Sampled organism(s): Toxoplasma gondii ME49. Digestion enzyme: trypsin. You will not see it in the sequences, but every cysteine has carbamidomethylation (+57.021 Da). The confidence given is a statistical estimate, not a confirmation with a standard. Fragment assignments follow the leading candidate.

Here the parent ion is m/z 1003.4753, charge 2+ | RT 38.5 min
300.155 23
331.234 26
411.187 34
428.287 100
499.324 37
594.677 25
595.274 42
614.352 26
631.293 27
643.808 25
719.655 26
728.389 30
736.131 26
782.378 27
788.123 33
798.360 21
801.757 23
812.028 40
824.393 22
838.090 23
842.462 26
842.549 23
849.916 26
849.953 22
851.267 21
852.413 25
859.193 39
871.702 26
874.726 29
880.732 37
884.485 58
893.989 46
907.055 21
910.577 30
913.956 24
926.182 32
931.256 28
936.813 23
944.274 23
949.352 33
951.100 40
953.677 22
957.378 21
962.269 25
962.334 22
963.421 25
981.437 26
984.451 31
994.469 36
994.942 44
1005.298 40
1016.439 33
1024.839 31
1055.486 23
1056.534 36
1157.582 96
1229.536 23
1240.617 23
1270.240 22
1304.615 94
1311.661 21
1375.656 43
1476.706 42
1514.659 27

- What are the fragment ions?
  - 331.234: y3
- 428.287: y4
- 499.324: y5
- 614.352: y6
- 728.389: y7
- 884.485: y9
- 1056.534: y11
- 1157.582: y12
- 1304.615: y13
- 1375.656: y14
- 1476.706: y15
- 300.155: b3
- 631.293: b6
- 1240.617: y13-64
- 643.808: y13-18(2+)
- 1311.661: y14-64
- 411.187: b4-18
- 1514.659: b16-64
- 994.469: parent-18(2+)

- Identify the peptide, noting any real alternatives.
  ELGETTAM[Oxidation]TGDGVNDAPALK, 99%

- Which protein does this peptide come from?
  P-type Ca(2+) transporter (TGRH88_074790, A0A7J6K4B9), residues 844 to 863 (not unique: other genes encoding it, 1).

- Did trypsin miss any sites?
  No missed cleavages.

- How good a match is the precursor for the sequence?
  Compared with the calculated m/z (1003.4728), the error amounts to +2.5 ppm.

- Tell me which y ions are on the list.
  y3, y4, y5, y6, y7, y9, y11, y12, y13, y14 and y15.